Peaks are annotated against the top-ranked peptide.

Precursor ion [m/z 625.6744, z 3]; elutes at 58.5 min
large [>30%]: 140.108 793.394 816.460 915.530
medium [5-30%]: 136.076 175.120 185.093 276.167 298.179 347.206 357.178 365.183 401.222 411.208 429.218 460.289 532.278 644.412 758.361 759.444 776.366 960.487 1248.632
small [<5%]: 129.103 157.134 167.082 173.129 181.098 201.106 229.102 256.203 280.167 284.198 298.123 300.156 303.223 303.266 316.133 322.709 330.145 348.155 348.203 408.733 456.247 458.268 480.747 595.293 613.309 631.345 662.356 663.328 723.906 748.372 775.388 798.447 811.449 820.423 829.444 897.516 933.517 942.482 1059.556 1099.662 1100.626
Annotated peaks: 175.120 is y1 +R | 276.167 is y2 +T | 347.206 is y3 +A | 460.289 is y4 +I | 644.412 is y5 +K[Propionyl] | 322.709 is y5^2 | 759.444 is y6 +D | 816.460 is y7 +G | 408.733 is y7^2 | 915.530 is y8 +V | 458.268 is y8^2 | 1099.662 is y9 +K[Propionyl] | 723.906 is y12^2 +PSY | 229.102 is b2 +MP | 316.133 is b3 +S | 429.218 is b4 +L | 613.309 is b6 +PS | 776.366 is b7 +Y | 960.487 is b8 +K[Propionyl] | 480.747 is b8^2 | 1059.556 is b9 +V | 798.447 is y7-H2O | 897.516 is y8-H2O | 298.123 is b3-H2O | 411.208 is b4-H2O | 595.293 is b6-H2O | 758.361 is b7-H2O | 942.482 is b8-H2O | 201.106 is a2 | 401.222 is a4 | 748.372 is a7 | 167.082 is int PS-H2O | 185.093 is int PS | 256.203 is int K[Propionyl]V-CO | 280.167 is int PSL-H2O | 284.198 is int K[Propionyl]V | 298.179 is int PSL | 300.156 is int DK[Propionyl] | 330.145 is int PSY-H2O | 348.155 is int PSY | 357.178 is int GDK[Propionyl] | 456.247 is int K[Propionyl]VGD | 532.278 is int PSYK[Propionyl] | 631.345 is int PSYK[Propionyl]V | 136.076 is imm(Y)
Best candidate: MPSLPSYK[Propionyl]VGDK[Propionyl]IATR
P(correct): 0.90
Chemical formula: C84H139N21O25S; Calculated monoisotopic mass: 1873.9972 Da; Mass error: +2.2 ppm; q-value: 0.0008; Measured neutral mass: 1874.001 Da

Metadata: The sample was prepared from Homo sapiens. Sample details: strain: U2OS; material: cells (histone gel bands from total extract). Proteolysis: trypsin. The instrument was Q Exactive HF, and the fragmentation method was HCD.